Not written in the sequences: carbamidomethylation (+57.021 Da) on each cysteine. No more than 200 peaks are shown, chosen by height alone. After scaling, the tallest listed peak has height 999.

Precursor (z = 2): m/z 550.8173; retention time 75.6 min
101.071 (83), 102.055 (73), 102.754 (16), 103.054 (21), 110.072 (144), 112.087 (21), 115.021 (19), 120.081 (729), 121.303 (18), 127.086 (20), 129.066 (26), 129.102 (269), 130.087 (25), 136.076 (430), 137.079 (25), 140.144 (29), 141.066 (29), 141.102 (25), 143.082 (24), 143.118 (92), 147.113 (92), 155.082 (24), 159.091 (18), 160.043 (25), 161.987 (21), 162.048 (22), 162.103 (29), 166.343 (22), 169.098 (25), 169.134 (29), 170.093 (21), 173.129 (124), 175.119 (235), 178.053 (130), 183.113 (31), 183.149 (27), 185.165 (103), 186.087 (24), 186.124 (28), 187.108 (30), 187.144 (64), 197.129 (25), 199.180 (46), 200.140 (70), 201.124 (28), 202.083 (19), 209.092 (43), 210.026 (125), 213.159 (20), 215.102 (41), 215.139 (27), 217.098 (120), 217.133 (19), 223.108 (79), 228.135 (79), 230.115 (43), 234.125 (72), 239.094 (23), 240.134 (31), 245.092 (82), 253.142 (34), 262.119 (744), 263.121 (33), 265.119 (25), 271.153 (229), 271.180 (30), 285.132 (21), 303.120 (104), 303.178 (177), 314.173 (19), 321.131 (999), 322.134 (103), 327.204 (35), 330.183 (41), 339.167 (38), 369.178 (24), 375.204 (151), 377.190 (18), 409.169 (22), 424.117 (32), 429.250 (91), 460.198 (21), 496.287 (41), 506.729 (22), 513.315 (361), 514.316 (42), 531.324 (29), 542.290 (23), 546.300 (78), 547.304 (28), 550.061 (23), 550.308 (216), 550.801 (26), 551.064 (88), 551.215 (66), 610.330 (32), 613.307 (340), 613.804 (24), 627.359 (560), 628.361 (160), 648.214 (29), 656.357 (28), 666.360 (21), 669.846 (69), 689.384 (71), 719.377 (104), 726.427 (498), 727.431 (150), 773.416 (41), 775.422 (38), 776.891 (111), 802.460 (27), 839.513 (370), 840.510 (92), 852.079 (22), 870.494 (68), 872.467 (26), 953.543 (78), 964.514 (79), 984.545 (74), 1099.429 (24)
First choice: FNLVNPQIR
Probability: 99%
Elemental formula: C50H81N15O13
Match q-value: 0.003
Protein match: Laccase (RchiOBHm_Chr3g0464241, A0A2P6R9F2)
Stretches of unproven order: F1-N2, P6-I8
Marked peaks: immonium Q at 101.071 | immonium R-NH3 at 112.087 | immonium F at 120.081 | y1 at 175.119 | a2 at 234.125 | b2-NH3 at 245.092 | b2 at 262.119 | b2 13C at 263.121 | y2-NH3 at 271.180 | int(NLV) at 327.204 | b3 at 375.204 | y4-NH3 at 496.287 | y4 at 513.315 | y4 13C at 514.316 | y5-NH3 at 610.330 | y5 at 627.359 | y5 13C at 628.361 | y6 at 726.427 | y6 13C at 727.431 | y7 at 839.513 | y7 13C at 840.510

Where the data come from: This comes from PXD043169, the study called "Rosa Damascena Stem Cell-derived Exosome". The sample was obtained from Rosa x damascena. Sample details: material: stem cell-derived exosome; extract: SDS-PAGE in-gel tryptic digest. Protease for the digest: trypsin. Data acquired on Q Exactive.